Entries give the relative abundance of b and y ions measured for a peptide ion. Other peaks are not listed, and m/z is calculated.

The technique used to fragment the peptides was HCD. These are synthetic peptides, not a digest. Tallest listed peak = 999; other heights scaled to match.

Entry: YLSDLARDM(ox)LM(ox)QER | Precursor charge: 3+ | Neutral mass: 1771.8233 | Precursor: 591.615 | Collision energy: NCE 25
mass/charge Abund ion
277.155 153 b2
364.187 15 b3
479.214 6 b4
541.253 3 b9(2+)
555.755 18 y8(2+)
591.274 52 y9(2+)
592.298 146 b5
647.816 62 y10(2+)
692.340 4 y5
705.329 62 y11(2+)
748.845 999 y12(2+)
805.387 109 y13(2+)
839.375 4 y6

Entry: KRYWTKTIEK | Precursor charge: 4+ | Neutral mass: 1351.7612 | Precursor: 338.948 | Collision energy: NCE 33
mass/charge Abund ion
147.113 999 y1
276.155 824 y2
285.203 72 b2
317.677 46 b4(2+)
360.219 51 y6(2+)
368.200 79 b5(2+)
389.239 428 y3
432.248 82 b6(2+)
448.267 121 b3
482.772 60 b7(2+)
490.287 405 y4
735.394 316 b5

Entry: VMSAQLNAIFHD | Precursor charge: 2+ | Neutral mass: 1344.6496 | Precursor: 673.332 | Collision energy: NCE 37
mass/charge Abund ion
231.116 339 b2
271.104 999 y2
318.148 168 b3
418.172 703 y3
531.256 148 y4
602.293 121 y5
716.336 225 y6
829.420 232 y7
1028.516 54 y9
1115.548 168 y10
1246.589 43 y11

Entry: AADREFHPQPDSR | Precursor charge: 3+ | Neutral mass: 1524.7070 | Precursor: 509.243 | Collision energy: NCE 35
mass/charge Abund ion
143.081 26 b2
175.119 117 y1
237.619 40 y4(2+)
262.151 999 y2
350.175 486 y6(2+)
377.178 26 y3
414.193 249 b7(2+)
418.704 21 y7(2+)
462.720 50 b8(2+)
474.231 994 y4
492.238 65 y8(2+)
526.749 188 b9(2+)
543.252 103 b5
602.289 115 y5
632.789 197 b11(2+)
676.305 30 b12(2+)
690.321 218 b6
692.324 32 y11(2+)
699.342 384 y6
827.379 812 b7

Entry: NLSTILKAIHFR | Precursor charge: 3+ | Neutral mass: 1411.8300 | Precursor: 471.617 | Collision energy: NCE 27
mass/charge Abund ion
175.119 42 y1
228.134 143 b2
230.127 20 y3(2+)
315.166 25 b3
322.187 54 y2
386.235 43 y6(2+)
442.777 97 y7(2+)
459.246 104 y3
499.319 102 y8(2+)
549.843 157 y9(2+)
572.330 70 y4
593.359 999 y10(2+)
643.367 184 y5
649.901 123 y11(2+)
771.462 115 y6
884.547 59 y7

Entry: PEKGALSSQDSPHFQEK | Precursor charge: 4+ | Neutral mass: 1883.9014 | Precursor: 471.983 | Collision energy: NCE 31
mass/charge Abund ion
147.113 292 y1
227.103 257 b2
242.132 68 b5(2+)
276.155 263 y2
298.674 405 b6(2+)
342.190 96 b7(2+)
344.674 244 y5(2+)
355.198 200 b3
372.509 35 y9(3+)
385.706 85 b8(2+)
393.201 441 y6(2+)
401.519 130 y10(3+)
404.214 184 y3
412.219 99 b4
430.530 67 y11(3+)
436.717 383 y7(2+)
445.549 65 b13(3+)
449.735 39 b9(2+)
468.225 134 y12(3+)
483.256 358 b5
494.230 470 y8(2+)
507.249 261 b10(2+)
537.258 56 b15(3+)
551.282 501 y4
553.609 82 y15(3+)
558.259 398 y9(2+)
596.340 274 b6
596.623 74 y16(3+)
601.775 999 y10(2+)
645.291 967 y11(2+)
683.372 116 b7
688.341 265 y5
701.833 57 y12(2+)
765.863 47 y14(2+)
770.404 63 b8
785.394 520 y6
872.426 230 y7
987.453 330 y8

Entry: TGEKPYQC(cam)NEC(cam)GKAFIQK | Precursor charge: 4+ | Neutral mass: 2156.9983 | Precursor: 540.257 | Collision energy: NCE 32
mass/charge Abund ion
147.113 401 y1
159.076 455 b2
275.171 264 y2
288.119 74 b3
338.669 43 b6(2+)
388.255 136 y3
396.242 43 y7(2+)
402.698 92 b7(2+)
416.214 42 b4
452.213 39 y11(3+)
476.258 233 y8(2+)
513.267 90 b5
535.324 172 y4
540.779 398 y9(2+)
581.604 230 y14(3+)
597.800 251 y10(2+)
606.361 283 y5
624.303 346 y15(3+)
667.317 124 y16(3+)
676.330 236 b6
677.816 532 y11(2+)
686.324 925 y17(3+)
741.845 140 y12(2+)
791.477 193 y7
804.389 105 b7
812.348 47 b14(2+)
823.377 130 y13(2+)
871.903 999 y14(2+)
885.882 84 b15(2+)
951.508 139 y8
1080.551 66 y9
1194.594 38 y10
1354.624 36 y11

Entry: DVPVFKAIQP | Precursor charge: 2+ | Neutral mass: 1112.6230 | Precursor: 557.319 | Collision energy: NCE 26
mass/charge Abund ion
116.071 336 y1
215.103 93 b2
244.129 20 y2
312.155 19 b3
411.224 13 b4
450.271 999 y8(2+)
499.805 7 y9(2+)
556.345 16 y5
558.292 10 b5
686.387 14 b6
703.414 125 y6
757.424 17 b7
802.482 40 y7
870.508 43 b8
899.535 178 y8
998.567 67 b9

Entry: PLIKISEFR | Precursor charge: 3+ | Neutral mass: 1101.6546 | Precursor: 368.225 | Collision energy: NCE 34
mass/charge Abund ion
175.119 469 y1
211.144 459 b2
226.119 74 y3(2+)
322.187 677 y2
324.228 79 b3
390.224 245 y6(2+)
446.766 80 y7(2+)
451.230 201 y3
538.262 999 y4
651.346 910 y5
779.441 573 y6

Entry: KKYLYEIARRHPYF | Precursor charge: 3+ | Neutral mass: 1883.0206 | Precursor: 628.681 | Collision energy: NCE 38
mass/charge Abund ion
129.102 575 b2(2+)
166.086 145 y1
257.197 50 b2
329.150 48 y2
426.202 128 y3
530.296 87 y8(2+)
563.261 29 y4
594.817 35 y9(2+)
676.349 140 y10(2+)
732.891 238 y11(2+)
814.423 999 y12(2+)
878.470 564 y13(2+)

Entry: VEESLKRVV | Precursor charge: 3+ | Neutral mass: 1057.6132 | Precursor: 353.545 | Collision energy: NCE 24
mass/charge Abund ion
118.086 3 y1
217.155 3 y2
229.118 27 b2
251.179 2 y4(2+)
307.721 7 y5(2+)
351.237 66 y6(2+)
358.161 2 b3
373.256 25 y3
415.758 190 y7(2+)
421.740 35 b7(2+)
445.193 2 b4
471.274 451 b8(2+)
480.280 999 y8(2+)
501.351 40 y4
614.435 16 y5
701.467 44 y6
830.509 2 y7
842.473 2 b7

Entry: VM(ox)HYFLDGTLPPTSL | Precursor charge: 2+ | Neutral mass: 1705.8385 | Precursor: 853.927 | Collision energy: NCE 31
mass/charge Abund ion
110.071 9 H immonium
132.102 6 y1
219.134 32 y2
247.111 4 b2
384.170 45 b3
417.234 121 y4
461.710 2 b7(2+)
514.287 999 y5
540.745 6 b9(2+)
547.233 68 b4
597.287 4 b10(2+)
627.371 15 y6
694.302 56 b5
807.386 51 b6
922.413 43 b7
979.434 22 b8
1080.482 56 b9
1193.566 69 b10
1290.619 3 b11

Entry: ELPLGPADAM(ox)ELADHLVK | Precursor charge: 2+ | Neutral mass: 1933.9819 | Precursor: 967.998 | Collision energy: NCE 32
mass/charge Abund ion
147.113 25 y1
243.134 126 b2
246.181 70 y2
340.187 83 b3
359.265 35 y3
496.324 132 y4
510.292 87 b5
611.351 46 y5
682.388 91 y6
713.356 267 y13(2+)
741.867 475 y14(2+)
795.472 57 y7
798.409 61 y15(2+)
846.935 999 y16(2+)
903.477 61 y17(2+)
924.515 60 y8
1011.482 20 b10
1071.550 80 y9
1142.587 152 y10
1257.614 79 y11
1328.651 26 y12
1425.704 187 y13
1482.726 167 y14

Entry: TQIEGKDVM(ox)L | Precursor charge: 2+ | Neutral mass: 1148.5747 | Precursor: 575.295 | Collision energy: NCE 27
mass/charge Abund ion
132.102 56 y1
230.114 999 b2
279.137 86 y2
329.182 48 b6(2+)
343.198 129 b3
378.206 23 y3
436.230 11 b8(2+)
460.742 12 y8(2+)
472.240 33 b4
493.233 9 y4
509.747 119 b9(2+)
524.771 16 y9(2+)
529.262 43 b5
621.328 22 y5
678.349 248 y6
772.384 31 b7
807.392 433 y7
871.452 96 b8
920.476 903 y8
1018.487 56 b9